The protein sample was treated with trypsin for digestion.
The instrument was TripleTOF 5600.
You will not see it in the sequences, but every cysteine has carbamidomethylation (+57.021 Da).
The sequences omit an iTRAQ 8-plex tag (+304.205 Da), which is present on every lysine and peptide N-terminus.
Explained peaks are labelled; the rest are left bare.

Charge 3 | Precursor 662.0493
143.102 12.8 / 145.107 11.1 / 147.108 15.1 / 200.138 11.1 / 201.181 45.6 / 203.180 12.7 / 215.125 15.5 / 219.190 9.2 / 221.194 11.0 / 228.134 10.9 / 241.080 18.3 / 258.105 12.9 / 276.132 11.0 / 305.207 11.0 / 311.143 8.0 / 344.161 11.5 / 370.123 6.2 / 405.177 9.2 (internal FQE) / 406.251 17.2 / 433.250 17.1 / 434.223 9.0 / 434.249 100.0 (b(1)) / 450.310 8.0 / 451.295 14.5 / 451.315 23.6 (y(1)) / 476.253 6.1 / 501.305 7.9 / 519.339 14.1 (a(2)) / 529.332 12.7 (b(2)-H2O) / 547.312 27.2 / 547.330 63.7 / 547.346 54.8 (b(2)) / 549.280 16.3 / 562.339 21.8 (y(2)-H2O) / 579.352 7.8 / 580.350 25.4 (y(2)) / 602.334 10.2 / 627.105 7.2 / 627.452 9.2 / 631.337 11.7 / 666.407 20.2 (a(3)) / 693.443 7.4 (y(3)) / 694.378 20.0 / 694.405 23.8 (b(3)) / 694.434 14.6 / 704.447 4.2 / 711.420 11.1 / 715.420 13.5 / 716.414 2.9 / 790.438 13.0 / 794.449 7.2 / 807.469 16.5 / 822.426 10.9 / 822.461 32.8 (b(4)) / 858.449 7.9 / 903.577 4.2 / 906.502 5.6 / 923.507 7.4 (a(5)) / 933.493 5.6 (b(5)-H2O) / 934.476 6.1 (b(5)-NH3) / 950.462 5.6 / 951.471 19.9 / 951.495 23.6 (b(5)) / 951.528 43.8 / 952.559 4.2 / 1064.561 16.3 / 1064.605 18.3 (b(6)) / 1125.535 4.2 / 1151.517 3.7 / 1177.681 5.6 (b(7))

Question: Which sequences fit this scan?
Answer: ELFQELLNLEK (0.99)

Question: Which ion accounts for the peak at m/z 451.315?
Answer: The m/z 451.315 peak is y(1), meaning the last residue (K), charge 1+.